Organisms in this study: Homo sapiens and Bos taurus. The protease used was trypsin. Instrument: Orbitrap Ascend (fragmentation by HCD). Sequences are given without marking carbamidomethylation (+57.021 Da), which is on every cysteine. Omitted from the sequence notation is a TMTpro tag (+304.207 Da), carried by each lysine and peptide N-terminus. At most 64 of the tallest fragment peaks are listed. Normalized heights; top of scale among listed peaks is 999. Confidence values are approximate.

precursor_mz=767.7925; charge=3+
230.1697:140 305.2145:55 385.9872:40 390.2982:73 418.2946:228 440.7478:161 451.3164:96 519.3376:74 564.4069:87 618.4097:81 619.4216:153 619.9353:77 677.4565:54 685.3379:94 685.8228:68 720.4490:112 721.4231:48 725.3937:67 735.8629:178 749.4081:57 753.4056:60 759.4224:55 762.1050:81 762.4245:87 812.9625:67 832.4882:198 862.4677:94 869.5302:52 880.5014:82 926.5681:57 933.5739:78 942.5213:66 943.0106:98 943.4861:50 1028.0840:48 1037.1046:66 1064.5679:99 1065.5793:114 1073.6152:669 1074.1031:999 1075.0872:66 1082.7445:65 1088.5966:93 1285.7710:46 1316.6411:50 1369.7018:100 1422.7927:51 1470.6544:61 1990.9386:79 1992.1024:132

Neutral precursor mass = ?
In daltons, 2300.356, from (m/z − 1.00728) × 3.

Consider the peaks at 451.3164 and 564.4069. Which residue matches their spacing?
The gap amounts to 113.0905; the matching residue is leucine or isoleucine (L/I) at residue mass 113.0841.

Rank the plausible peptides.
ITVEDSDKQLLK
Confidence in the match: 99%

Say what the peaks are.
418.29	b1
619.42	y5++
720.45	y7++
451.32	y1
862.47	b5
564.41	y2
618.41	b3
762.11	prec-NH3+++
519.34	b2
390.30	a1